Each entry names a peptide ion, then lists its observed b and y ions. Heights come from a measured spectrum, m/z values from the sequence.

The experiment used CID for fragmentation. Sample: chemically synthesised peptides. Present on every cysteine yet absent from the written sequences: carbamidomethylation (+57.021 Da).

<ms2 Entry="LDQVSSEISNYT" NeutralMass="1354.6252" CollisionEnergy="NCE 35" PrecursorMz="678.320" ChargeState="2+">
<ms2>
  <p mass="872.436" i="100" assignment="b8"/>
  <p mass="484.204" i="55" assignment="y4"/>
  <p mass="900.395" i="48" assignment="y8"/>
  <p mass="597.288" i="37" assignment="y5"/>
  <p mass="759.352" i="36" assignment="b7"/>
  <p mass="456.245" i="34" assignment="b4"/>
  <p mass="813.362" i="24" assignment="y7"/>
  <p mass="1073.511" i="21" assignment="b10"/>
  <p mass="543.277" i="21" assignment="b5"/>
  <p mass="726.330" i="19" assignment="y6"/>
  <p mass="630.309" i="16" assignment="b6"/>
  <p mass="959.468" i="15" assignment="b9"/>
  <p mass="1236.574" i="14" assignment="b11"/>
  <p mass="357.177" i="13" assignment="b3"/>
  <p mass="283.129" i="13" assignment="y2"/>
  <p mass="397.172" i="5" assignment="y3"/>
  <p mass="999.463" i="5" assignment="y9"/>
  <p mass="229.118" i="1" assignment="b2"/>
  <p mass="1127.521" i="1" assignment="y10"/>
  <p mass="1242.548" i="1" assignment="y11"/>
</ms2>
</ms2>

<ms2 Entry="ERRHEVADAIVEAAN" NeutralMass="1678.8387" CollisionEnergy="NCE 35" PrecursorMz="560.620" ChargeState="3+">
<ms2>
  <p mass="774.400" i="100" assignment="b14++"/>
  <p mass="738.881" i="23" assignment="b13++"/>
  <p mass="703.363" i="15" assignment="b12++"/>
  <p mass="638.841" i="9" assignment="b11++"/>
  <p mass="589.307" i="7" assignment="b10++"/>
  <p mass="404.178" i="2" assignment="y4"/>
  <p mass="404.215" i="2" assignment="b6++"/>
  <p mass="204.098" i="2" assignment="y2"/>
  <p mass="503.246" i="2" assignment="y5"/>
  <p mass="878.459" i="1" assignment="b7"/>
  <p mass="275.135" i="1" assignment="y3"/>
  <p mass="532.765" i="1" assignment="b9++"/>
  <p mass="497.247" i="1" assignment="b8++"/>
  <p mass="439.733" i="1" assignment="b7++"/>
  <p mass="616.330" i="1" assignment="y6"/>
  <p mass="687.367" i="1" assignment="y7"/>
  <p mass="873.431" i="1" assignment="y9"/>
  <p mass="286.151" i="1" assignment="b2"/>
  <p mass="802.394" i="1" assignment="y8"/>
  <p mass="442.252" i="1" assignment="b3"/>
  <p mass="993.486" i="1" assignment="b8"/>
  <p mass="697.855" i="1" assignment="y13++"/>
  <p mass="708.354" i="1" assignment="b5"/>
  <p mass="972.500" i="1" assignment="y10"/>
  <p mass="807.422" i="1" assignment="b6"/>
  <p mass="579.311" i="1" assignment="b4"/>
  <p mass="290.159" i="1" assignment="b4++"/>
</ms2>
</ms2>

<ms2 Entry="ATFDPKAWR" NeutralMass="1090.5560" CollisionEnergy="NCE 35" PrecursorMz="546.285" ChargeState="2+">
<ms2>
  <p mass="657.383" i="100" assignment="y5"/>
  <p mass="329.195" i="40" assignment="y5++"/>
  <p mass="460.243" i="27" assignment="y7++"/>
  <p mass="435.187" i="18" assignment="b4"/>
  <p mass="510.767" i="17" assignment="y8++"/>
  <p mass="772.410" i="13" assignment="y6"/>
  <p mass="919.478" i="11" assignment="y7"/>
  <p mass="432.235" i="10" assignment="y3"/>
  <p mass="173.092" i="5" assignment="b2"/>
  <p mass="361.198" i="4" assignment="y2"/>
  <p mass="560.330" i="4" assignment="y4"/>
  <p mass="386.709" i="3" assignment="y6++"/>
  <p mass="532.240" i="3" assignment="b5"/>
  <p mass="917.452" i="2" assignment="b8"/>
  <p mass="175.119" i="2" assignment="y1"/>
  <p mass="731.372" i="2" assignment="b7"/>
  <p mass="320.160" i="1" assignment="b3"/>
  <p mass="660.335" i="1" assignment="b6"/>
  <p mass="280.669" i="1" assignment="y4++"/>
  <p mass="459.229" i="1" assignment="b8++"/>
  <p mass="1020.526" i="1" assignment="y8"/>
  <p mass="366.190" i="1" assignment="b7++"/>
</ms2>
</ms2>

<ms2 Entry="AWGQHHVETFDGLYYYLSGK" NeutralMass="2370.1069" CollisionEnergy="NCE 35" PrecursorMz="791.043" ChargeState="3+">
<ms2>
  <p mass="893.440" i="100" assignment="y7"/>
  <p mass="1057.503" i="64" assignment="y18++"/>
  <p mass="730.377" i="64" assignment="y6"/>
  <p mass="739.844" i="58" assignment="b13++"/>
  <p mass="1063.546" i="55" assignment="y9"/>
  <p mass="654.791" i="44" assignment="b11++"/>
  <p mass="683.302" i="44" assignment="b12++"/>
  <p mass="1178.573" i="35" assignment="y10"/>
  <p mass="902.908" i="33" assignment="b15++"/>
  <p mass="1040.981" i="27" assignment="b17++"/>
  <p mass="473.220" i="26" assignment="b8++"/>
  <p mass="984.439" i="24" assignment="b16++"/>
  <p mass="567.314" i="23" assignment="y5"/>
  <p mass="717.322" i="18" assignment="b6"/>
  <p mass="1006.524" i="17" assignment="y8"/>
  <p mass="597.278" i="15" assignment="b10++"/>
  <p mass="945.433" i="13" assignment="b8"/>
  <p mass="523.744" i="13" assignment="b9++"/>
  <p mass="816.390" i="12" assignment="b7"/>
  <p mass="291.166" i="10" assignment="y3"/>
  <p mass="1426.689" i="9" assignment="y12"/>
  <p mass="1325.641" i="8" assignment="y11"/>
  <p mass="896.433" i="8" assignment="y15++"/>
  <p mass="404.250" i="8" assignment="y4"/>
  <p mass="258.124" i="6" assignment="b2"/>
  <p mass="663.324" i="6" assignment="y11++"/>
  <p mass="1028.992" i="5" assignment="y17++"/>
  <p mass="1046.480" i="5" assignment="b9"/>
  <p mass="580.263" i="4" assignment="b5"/>
  <p mass="408.699" i="4" assignment="b7++"/>
  <p mass="778.369" i="3" assignment="y13++"/>
  <p mass="1113.008" i="3" assignment="b19++"/>
  <p mass="532.277" i="3" assignment="y9++"/>
  <p mass="1365.597" i="3" assignment="b12"/>
  <p mass="1555.731" i="3" assignment="y13"/>
  <p mass="1308.576" i="3" assignment="b11"/>
  <p mass="827.904" i="2" assignment="y14++"/>
  <p mass="1193.549" i="2" assignment="b10"/>
  <p mass="1478.681" i="2" assignment="b13"/>
  <p mass="447.224" i="2" assignment="y7++"/>
  <p mass="359.164" i="2" assignment="b6++"/>
  <p mass="503.766" i="2" assignment="y8++"/>
  <p mass="1150.542" i="1" assignment="y19++"/>
  <p mass="1654.800" i="1" assignment="y14"/>
  <p mass="443.204" i="1" assignment="b4"/>
  <p mass="315.145" i="1" assignment="b3"/>
  <p mass="284.160" i="1" assignment="y5++"/>
  <p mass="1641.745" i="1" assignment="b14"/>
  <p mass="1791.859" i="1" assignment="y15"/>
  <p mass="1804.808" i="1" assignment="b15"/>
</ms2>
</ms2>

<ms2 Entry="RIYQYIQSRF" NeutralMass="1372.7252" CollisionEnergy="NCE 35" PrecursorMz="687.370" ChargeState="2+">
<ms2>
  <p mass="604.830" i="100" assignment="b9++"/>
  <p mass="837.462" i="32" assignment="b6"/>
  <p mass="965.520" i="31" assignment="b7"/>
  <p mass="724.378" i="22" assignment="b5"/>
  <p mass="1104.547" i="16" assignment="y8"/>
  <p mass="561.314" i="15" assignment="b4"/>
  <p mass="1217.631" i="13" assignment="y9"/>
  <p mass="1052.552" i="11" assignment="b8"/>
  <p mass="813.425" i="8" assignment="y6"/>
  <p mass="941.484" i="7" assignment="y7"/>
  <p mass="650.362" i="6" assignment="y5"/>
  <p mass="537.278" i="4" assignment="y4"/>
  <p mass="409.219" i="4" assignment="y3"/>
  <p mass="433.256" i="3" assignment="b3"/>
  <p mass="322.187" i="2" assignment="y2"/>
  <p mass="270.192" i="2" assignment="b2"/>
  <p mass="526.780" i="2" assignment="b8++"/>
  <p mass="419.235" i="1" assignment="b6++"/>
  <p mass="362.692" i="1" assignment="b5++"/>
  <p mass="609.319" i="1" assignment="y9++"/>
  <p mass="407.216" i="1" assignment="y6++"/>
  <p mass="483.264" i="1" assignment="b7++"/>
  <p mass="471.246" i="1" assignment="y7++"/>
  <p mass="1208.653" i="1" assignment="b9"/>
  <p mass="325.685" i="1" assignment="y5++"/>
</ms2>
</ms2>

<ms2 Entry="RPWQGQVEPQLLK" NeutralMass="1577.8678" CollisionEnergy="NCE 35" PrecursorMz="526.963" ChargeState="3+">
<ms2>
  <p mass="491.249" i="100" assignment="b8++"/>
  <p mass="598.392" i="59" assignment="y5"/>
  <p mass="426.727" i="56" assignment="b7++"/>
  <p mass="377.193" i="49" assignment="b6++"/>
  <p mass="727.435" i="35" assignment="y6"/>
  <p mass="826.503" i="32" assignment="y7"/>
  <p mass="663.364" i="28" assignment="y11++"/>
  <p mass="254.161" i="24" assignment="b2"/>
  <p mass="716.888" i="23" assignment="b12++"/>
  <p mass="753.379" i="16" assignment="b6"/>
  <p mass="299.700" i="16" assignment="y5++"/>
  <p mass="413.755" i="13" assignment="y7++"/>
  <p mass="506.295" i="10" assignment="y9++"/>
  <p mass="660.346" i="8" assignment="b11++"/>
  <p mass="477.785" i="8" assignment="y8++"/>
  <p mass="568.299" i="8" assignment="b4"/>
  <p mass="852.448" i="7" assignment="b7"/>
  <p mass="625.320" i="4" assignment="b5"/>
  <p mass="187.144" i="4" assignment="y3++"/>
  <p mass="570.325" i="4" assignment="y10++"/>
  <p mass="284.653" i="3" assignment="b4++"/>
  <p mass="440.240" i="3" assignment="b3"/>
  <p mass="260.197" i="3" assignment="y2"/>
  <p mass="364.221" i="3" assignment="y6++"/>
  <p mass="373.281" i="3" assignment="y3"/>
  <p mass="313.164" i="3" assignment="b5++"/>
  <p mass="1011.583" i="2" assignment="y9"/>
  <p mass="981.490" i="2" assignment="b8"/>
  <p mass="603.804" i="2" assignment="b10++"/>
  <p mass="501.340" i="2" assignment="y4"/>
  <p mass="954.562" i="1" assignment="y8"/>
  <p mass="539.775" i="1" assignment="b9++"/>
  <p mass="251.173" i="1" assignment="y4++"/>
  <p mass="220.624" i="1" assignment="b3++"/>
</ms2>
</ms2>